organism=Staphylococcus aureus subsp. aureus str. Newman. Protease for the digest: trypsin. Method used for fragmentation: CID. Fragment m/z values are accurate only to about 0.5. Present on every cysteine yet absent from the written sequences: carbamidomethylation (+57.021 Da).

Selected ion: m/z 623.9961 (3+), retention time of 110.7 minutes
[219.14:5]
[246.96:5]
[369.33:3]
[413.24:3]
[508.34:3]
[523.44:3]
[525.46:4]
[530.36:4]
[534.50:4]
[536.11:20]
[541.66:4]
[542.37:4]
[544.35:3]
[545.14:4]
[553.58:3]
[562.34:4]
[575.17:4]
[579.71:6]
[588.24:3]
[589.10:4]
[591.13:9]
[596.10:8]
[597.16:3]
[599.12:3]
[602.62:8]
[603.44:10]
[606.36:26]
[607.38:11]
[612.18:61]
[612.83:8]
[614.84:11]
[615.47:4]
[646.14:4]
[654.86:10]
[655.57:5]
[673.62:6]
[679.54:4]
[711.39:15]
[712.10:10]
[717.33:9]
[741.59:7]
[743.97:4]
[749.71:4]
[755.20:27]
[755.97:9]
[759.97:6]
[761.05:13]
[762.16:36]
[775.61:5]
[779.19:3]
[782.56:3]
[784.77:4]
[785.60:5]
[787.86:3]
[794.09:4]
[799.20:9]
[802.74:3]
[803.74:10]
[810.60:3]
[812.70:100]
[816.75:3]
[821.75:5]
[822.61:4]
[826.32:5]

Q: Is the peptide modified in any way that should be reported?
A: No.

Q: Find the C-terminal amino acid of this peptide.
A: That is lysine (K).

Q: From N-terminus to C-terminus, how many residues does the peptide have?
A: It has 16 residues.

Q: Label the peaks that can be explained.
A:
ion	m/z
a2	219.14
b2	246.96
b5	562.34
y10^2+	591.13
y11^2+	654.86
y12^2+	711.39
y13^2+	762.16
y14^2+	812.70

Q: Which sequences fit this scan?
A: {"DMTTLQIQNSLEHVLK": "firm, 99%"}

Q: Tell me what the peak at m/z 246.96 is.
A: m/z 246.96 represents b2, namely the first 2 residues (DM), charge 1+.